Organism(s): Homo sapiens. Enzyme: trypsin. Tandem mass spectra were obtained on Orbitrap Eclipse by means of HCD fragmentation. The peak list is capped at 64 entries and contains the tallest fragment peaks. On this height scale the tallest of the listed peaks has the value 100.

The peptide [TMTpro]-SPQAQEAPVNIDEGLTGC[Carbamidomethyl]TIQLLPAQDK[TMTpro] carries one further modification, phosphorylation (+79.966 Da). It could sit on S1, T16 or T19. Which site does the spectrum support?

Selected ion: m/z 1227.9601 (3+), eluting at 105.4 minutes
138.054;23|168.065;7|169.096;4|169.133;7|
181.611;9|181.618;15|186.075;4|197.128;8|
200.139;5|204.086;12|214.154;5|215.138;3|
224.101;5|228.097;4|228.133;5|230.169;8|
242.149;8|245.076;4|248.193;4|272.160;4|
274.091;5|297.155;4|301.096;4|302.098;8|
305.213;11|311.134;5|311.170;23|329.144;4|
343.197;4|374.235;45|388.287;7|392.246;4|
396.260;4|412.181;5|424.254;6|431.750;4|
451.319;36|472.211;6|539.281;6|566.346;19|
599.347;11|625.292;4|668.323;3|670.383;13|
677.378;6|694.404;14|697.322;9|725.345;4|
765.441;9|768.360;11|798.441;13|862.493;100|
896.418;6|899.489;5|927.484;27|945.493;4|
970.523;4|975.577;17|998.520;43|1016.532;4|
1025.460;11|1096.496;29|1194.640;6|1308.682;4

A modification at S1 accounts for b4 at 768.360, b6 at 1025.460 and b7 at 1096.496, whereas one at T16 does not. Supporting ion data: b4 at 768.360, b6 at 1025.460 and b7 at 1096.496. Fit: S1, not T19. The modification sits at S1, so the peptide is [TMTpro]-S[Phospho]PQAQEAPVNIDEGLTGC[Carbamidomethyl]TIQLLPAQDK[TMTpro].

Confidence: high
What each peak is: 169.096 (internal AP); 169.133 (internal PV-CO); 197.128 (internal PV); 200.139 (internal NI-CO); 214.154 (internal IQ-CO); 215.138 (internal LT); 228.133 (internal NI); 242.149 (internal IQ); 245.076 (internal DE); 272.160 (internal GLT); 297.155 (internal PQA); 302.098 (internal DEG); 305.213 (cleaved tag); 311.134 (internal AQE-H2O); 311.170 (internal PVN); 329.144 (internal AQE); 343.197 (internal TIQ); 412.181 (internal PAQD); 424.254 (internal PVNI); 431.750 (y5²⁺); 451.319 (y1); 472.211 (b1); 539.281 (internal PVNID); 566.346 (y2); 599.347 (b3-H3PO4); 625.292 (internal PQAQEA); 668.323 (internal PVNIDE); 670.383 (b4-H3PO4); 677.378 (y3-NH3); 694.404 (y3); 697.322 (b3); 765.441 (y4); 768.360 (b4); 798.441 (b5-H3PO4); 862.493 (y5); 896.418 (b5); 927.484 (b6-H3PO4); 975.577 (y6); 998.520 (b7-H3PO4); 1025.460 (b6); 1096.496 (b7); 1194.640 (b9-H3PO4); 1308.682 (b10-H3PO4)